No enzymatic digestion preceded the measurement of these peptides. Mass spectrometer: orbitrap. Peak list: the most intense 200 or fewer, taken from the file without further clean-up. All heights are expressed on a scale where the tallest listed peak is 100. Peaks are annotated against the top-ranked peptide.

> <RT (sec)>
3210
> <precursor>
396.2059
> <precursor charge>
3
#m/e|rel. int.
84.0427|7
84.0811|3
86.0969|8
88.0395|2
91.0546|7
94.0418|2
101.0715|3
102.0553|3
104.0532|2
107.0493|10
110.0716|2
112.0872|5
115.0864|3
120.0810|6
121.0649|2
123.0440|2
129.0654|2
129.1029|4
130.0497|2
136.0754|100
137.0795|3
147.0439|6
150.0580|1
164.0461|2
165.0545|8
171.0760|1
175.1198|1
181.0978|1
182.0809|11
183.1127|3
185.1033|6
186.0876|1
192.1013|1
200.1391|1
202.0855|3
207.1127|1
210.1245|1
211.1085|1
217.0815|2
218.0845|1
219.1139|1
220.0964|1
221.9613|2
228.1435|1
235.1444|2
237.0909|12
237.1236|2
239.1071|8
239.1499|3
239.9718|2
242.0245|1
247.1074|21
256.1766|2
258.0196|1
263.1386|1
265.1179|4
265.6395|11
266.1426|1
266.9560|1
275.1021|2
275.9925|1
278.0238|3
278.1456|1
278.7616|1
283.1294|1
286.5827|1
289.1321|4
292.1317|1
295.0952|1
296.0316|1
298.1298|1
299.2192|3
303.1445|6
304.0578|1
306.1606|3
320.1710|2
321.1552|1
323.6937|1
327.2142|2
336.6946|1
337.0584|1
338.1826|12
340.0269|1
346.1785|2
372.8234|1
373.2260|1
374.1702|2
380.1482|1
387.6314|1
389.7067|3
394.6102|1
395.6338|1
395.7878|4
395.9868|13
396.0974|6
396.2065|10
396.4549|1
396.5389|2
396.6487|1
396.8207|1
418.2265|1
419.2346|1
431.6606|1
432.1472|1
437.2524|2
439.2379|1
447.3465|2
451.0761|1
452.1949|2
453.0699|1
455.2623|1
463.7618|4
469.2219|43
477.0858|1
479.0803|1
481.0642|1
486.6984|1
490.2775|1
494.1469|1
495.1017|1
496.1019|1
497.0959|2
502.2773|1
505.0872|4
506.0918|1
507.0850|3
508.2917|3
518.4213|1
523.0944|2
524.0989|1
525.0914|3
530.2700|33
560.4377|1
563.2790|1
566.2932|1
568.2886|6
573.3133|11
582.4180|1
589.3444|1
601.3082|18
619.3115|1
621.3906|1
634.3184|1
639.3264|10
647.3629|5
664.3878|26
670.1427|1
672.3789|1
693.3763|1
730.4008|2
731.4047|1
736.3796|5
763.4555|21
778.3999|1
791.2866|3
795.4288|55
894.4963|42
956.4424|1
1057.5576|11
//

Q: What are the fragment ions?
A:
150.0580 y(1) +M
306.1606 y(2) +R
469.2219 y(3) +Y
568.2886 y(4) +V
639.3264 y(5) +A
320.1710 y(5)^2
795.4288 y(6) +R
894.4963 y(7) +V
1057.5576 y(8) +Y
289.1321 y(2)-NH3
452.1949 y(3)-NH3
778.3999 y(6)-NH3
389.7067 y(6)-NH3^2
439.2379 y(7)-NH3^2
275.1021 b(2)-H2O
374.1702 b(3)-H2O
530.2700 b(4)-H2O
265.6395 b(4)-H2O^2
601.3082 b(5)-H2O
102.0553 a(1)
265.1179 a(2)
396.2065 p^3
228.1435 internal RA
235.1444 internal YV-CO
256.1766 internal VR
263.1386 internal YV
327.2142 internal VRA
490.2775 internal YVRA
104.0532 M immonium
112.0872 R-NH3 immonium
136.0754 Y immonium
137.0795 Y immonium iso1
266.1426 b(4)-H2O^2 iso1
396.5389 p^3 iso1

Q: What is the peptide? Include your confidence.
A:
  EYVRAVYRM (99%)

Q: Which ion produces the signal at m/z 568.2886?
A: Identity of m/z 568.2886: y(4) - the last 4 residues (VYRM), charge 1+.

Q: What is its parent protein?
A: Cytochrome P450 4V2 (CYP4V2, Q6ZWL3), residues 218 to 226.

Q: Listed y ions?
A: y1, y2, y3, y4, y5, y6, y7 and y8.